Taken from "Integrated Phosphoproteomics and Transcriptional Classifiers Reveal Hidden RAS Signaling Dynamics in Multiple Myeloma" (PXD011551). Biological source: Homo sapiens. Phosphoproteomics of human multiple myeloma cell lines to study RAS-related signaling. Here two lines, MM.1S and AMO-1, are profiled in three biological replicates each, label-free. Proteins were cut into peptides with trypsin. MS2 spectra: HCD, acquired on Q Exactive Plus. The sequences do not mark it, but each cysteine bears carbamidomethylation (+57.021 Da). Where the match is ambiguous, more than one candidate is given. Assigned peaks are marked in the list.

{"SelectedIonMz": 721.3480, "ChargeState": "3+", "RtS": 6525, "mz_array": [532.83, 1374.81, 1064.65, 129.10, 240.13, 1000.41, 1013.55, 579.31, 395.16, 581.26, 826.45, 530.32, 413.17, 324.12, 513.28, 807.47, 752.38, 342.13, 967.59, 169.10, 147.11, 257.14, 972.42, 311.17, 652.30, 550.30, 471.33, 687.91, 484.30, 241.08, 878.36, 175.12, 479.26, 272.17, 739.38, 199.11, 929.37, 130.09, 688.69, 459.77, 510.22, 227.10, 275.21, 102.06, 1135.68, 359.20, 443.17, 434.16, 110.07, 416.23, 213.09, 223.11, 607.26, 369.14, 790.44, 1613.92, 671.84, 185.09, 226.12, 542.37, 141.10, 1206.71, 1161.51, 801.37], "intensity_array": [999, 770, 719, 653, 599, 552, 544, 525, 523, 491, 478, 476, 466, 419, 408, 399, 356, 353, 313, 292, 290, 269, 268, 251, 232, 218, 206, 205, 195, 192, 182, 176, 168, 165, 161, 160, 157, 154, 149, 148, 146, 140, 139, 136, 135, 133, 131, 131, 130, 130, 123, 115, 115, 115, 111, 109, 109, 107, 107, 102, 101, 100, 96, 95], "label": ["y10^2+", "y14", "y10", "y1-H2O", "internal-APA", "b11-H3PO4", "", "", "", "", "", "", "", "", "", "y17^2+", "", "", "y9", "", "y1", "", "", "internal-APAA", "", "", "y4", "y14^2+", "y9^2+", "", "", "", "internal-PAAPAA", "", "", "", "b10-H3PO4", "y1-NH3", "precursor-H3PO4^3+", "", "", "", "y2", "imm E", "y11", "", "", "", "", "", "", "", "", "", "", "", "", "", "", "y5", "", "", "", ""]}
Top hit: S(ph)ET(ph)APAAPAAAPPAEKAPVKK [firm]
Mods: phosphorylation on S1 and phosphorylation on T3
Elemental formula: C89H150N24O34P2
Monoisotopic mass: 2161.0222 Da
Matched intensity: 43%
Backbone bonds with an ion: 9 of 20
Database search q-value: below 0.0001
Protein: Histone H1.2 (H1-2, P16403)
Location: 2-22
Order taken from the database: S1-A4, P5-A7, P8-A10, P13-K16, P18-V19